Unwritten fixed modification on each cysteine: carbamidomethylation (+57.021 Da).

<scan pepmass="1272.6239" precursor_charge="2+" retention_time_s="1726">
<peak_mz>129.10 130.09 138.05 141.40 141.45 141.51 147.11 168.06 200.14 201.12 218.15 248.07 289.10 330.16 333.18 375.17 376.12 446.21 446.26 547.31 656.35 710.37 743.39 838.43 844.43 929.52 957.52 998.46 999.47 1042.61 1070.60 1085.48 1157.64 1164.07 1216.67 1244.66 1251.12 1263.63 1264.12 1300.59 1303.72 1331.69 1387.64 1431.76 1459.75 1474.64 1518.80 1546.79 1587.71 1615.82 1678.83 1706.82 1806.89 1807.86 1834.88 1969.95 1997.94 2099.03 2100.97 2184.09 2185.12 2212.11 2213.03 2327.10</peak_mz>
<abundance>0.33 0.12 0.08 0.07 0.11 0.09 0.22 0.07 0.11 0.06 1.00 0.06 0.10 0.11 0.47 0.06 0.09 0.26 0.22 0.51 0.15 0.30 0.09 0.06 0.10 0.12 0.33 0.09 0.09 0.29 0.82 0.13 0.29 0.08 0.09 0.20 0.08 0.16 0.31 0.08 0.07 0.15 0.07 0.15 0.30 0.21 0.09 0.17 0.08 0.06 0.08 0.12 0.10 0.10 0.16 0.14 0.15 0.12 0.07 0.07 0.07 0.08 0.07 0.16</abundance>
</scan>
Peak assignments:
147.11: y1 +K
218.15: y2 +A
333.18: y3 +D
446.26: y4 +L
547.31: y5 +T
710.37: y6 +Y
838.43: y7 +Q
998.46: y8 +C
1085.48: y9 +S
1300.59: y11 +SQ
1474.64: y13 +SS
1587.71: y14 +I
446.21: b4
656.35: b6 +PL
743.39: b7 +S
844.43: b8 +T
957.52: b9 +L
1070.60: b10 +I
1157.64: b11 +S
1244.66: b12 +S
1331.69: b13 +S
1459.75: b14 +Q
1546.79: b15 +S
1706.82: b16 +C
1834.88: b17 +Q
1997.94: b18 +Y
999.47: b18++
2327.10: b21 +TLD
1164.07: b21++
129.10: y1-H2O
130.09: y1-NH3
200.14: y2-H2O
201.12: y2-NH3
929.52: a9
1042.61: a10
1216.67: a12
1431.76: a14
1518.80: a15
1678.83: a16
1806.89: a17
1969.95: a18
1263.63: precursor-H2O++
1264.12: precursor-NH3++
248.07: int(SC)
289.10: int(CQ)
330.16: int(TLD)
Top hit: GMTRPLSTLISSSQSCQYTLDAK [0.99]
Formula: C106H178N30O38S2; Theoretical neutral mass: 2543.2360 Da; Precursor error: -1.1 ppm; Protein: Apolipoprotein B-100 (APOB, P04114); Location: 230-252; Protein's organism: Homo sapiens; Stretches of unproven order: G1-R4, P5-L6

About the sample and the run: The sample was sourced from Homo sapiens. Sample details: material: serum; clinical group: HLA-conferred type 1 diabetes risk; time: time of delivery. Proteins were proteolysed with trypsin. Acquired on Q Exactive HF with HCD.